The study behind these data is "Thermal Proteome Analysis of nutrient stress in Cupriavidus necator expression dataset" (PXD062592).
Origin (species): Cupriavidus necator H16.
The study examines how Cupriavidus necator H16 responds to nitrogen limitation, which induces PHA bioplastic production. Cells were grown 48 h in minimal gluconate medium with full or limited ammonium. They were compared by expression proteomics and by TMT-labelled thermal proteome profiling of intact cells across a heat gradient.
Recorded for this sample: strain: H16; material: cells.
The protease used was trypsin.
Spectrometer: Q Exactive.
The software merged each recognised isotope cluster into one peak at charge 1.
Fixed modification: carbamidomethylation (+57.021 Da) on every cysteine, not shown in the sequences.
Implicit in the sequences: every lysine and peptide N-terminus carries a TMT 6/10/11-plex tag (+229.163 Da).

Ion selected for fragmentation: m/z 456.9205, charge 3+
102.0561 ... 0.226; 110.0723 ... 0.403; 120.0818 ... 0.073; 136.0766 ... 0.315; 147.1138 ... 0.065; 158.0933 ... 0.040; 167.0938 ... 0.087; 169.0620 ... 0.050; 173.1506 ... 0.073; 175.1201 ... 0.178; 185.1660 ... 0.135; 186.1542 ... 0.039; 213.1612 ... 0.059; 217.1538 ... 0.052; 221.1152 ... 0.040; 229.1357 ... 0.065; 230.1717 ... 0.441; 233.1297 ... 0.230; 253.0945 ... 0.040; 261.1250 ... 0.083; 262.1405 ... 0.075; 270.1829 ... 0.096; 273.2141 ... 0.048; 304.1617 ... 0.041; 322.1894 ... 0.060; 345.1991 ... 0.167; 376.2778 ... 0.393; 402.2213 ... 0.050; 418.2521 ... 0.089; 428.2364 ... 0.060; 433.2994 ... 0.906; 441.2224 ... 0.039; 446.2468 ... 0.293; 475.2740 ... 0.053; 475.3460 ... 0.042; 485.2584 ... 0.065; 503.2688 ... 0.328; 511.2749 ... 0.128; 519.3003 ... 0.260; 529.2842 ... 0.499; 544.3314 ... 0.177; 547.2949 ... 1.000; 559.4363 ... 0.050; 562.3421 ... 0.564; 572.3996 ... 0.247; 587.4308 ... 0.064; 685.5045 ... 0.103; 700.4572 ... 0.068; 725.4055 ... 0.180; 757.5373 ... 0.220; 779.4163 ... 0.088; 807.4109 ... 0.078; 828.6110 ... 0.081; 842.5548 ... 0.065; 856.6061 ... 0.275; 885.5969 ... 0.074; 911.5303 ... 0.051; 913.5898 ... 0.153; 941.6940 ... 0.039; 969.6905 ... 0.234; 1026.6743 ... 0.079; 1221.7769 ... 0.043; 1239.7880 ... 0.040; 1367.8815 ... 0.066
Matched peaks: 102.0561 = imm. E; 136.0766 = imm. Y; 217.1538 = y2^2; 230.1717 = cleaved tag; 233.1297 = int(PY-CO); 261.1250 = int(PY); 345.1991 = b1; 376.2778 = y1; 418.2521 = a2; 428.2364 = b2-H2O; 433.2994 = y2; 446.2468 = b2; 519.3003 = a3; 529.2842 = b3-H2O; 544.3314 = y3-H2O; 547.2949 = b3; 562.3421 = y3; 725.4055 = y4; 779.4163 = a5; 807.4109 = b5
First choice: DTTPYEGK
How sure: high, 99%
Other candidates: none
Modified residues: only the fixed ones | Monoisotopic mass: 1367.7338 Da | Precursor mass error: +4.3 ppm | Intensity explained: 59% | Protein: 30S ribosomal protein S1 (rpsA, Q0KDH6) | Protein's organism: Cupriavidus necator